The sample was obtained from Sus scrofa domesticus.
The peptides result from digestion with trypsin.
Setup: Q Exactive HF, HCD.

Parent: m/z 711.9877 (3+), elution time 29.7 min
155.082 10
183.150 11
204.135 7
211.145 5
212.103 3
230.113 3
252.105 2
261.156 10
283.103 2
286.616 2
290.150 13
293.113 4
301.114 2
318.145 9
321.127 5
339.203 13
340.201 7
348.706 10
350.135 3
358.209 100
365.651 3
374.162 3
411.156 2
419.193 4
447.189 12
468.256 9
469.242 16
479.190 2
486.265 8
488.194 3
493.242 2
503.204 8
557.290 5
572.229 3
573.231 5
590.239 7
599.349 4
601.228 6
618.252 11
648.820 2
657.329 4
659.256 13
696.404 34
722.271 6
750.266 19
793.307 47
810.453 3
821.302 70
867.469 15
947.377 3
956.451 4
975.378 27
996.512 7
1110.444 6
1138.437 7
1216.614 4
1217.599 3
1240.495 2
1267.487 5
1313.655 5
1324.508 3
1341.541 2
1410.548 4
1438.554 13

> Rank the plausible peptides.
(cam)-RC(cam)ESC(cam)APGYEGNPIQPGGK (fairly confident)

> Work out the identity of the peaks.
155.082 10 int. PG
183.150 11 int. PI-CO
204.135 7 y2+
211.145 5 int. PI
212.103 3 int. NP
230.113 3 ?
252.105 2 b3++
261.156 10 y3+
283.103 2 int. EGN-H2O
286.616 2 b4-H2O++
290.150 13 ?
293.113 4 int. YE
301.114 2 int. EGN
318.145 9 int. PGY
321.127 5 ?
339.203 13 int. PIQ
340.201 7 y4-H2O+
348.706 10 y7++
350.135 3 int. GYE
358.209 100 y4+
365.651 3 ?
374.162 3 b2+
411.156 2 b6++
419.193 4 ?
447.189 12 int. PGYE
468.256 9 ?
469.242 16 y5-NH3+
479.190 2 b8-H2O++
486.265 8 y5+
488.194 3 b8++
493.242 2 ?
503.204 8 b3+
557.290 5 ?
572.229 3 b4-H2O+
573.231 5 ?
590.239 7 b4+
599.349 4 y6+
601.228 6 ?
618.252 11 int. PGYEGN
648.820 2 y13-NH3++
657.329 4 y13++
659.256 13 ?
696.404 34 y7+
722.271 6 a5+
750.266 19 b5+
793.307 47 a6+
810.453 3 y8+
821.302 70 b6+
867.469 15 y9+
947.377 3 a8+
956.451 4 ?
975.378 27 b8+
996.512 7 y10+
1110.444 6 a9+
1138.437 7 b9+
1216.614 4 ?
1217.599 3 ?
1240.495 2 ?
1267.487 5 b10+
1313.655 5 y13+
1324.508 3 b11+
1341.541 2 ?
1410.548 4 a12+
1438.554 13 b12+

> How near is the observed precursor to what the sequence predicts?
Against the calculated m/z of 711.9862, the error is +2.1 ppm.

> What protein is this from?
Basement membrane-specific heparan sulfate proteoglycan core protein (A0A481BCW8), residues 853 to 871; it is shared, with other genes numbering 14.

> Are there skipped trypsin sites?
Yes: after R1 (1 in all).

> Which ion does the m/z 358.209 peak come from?
The signal at m/z 358.209 corresponds to y4+, namely the last 4 residues (PGGK), charge 1+.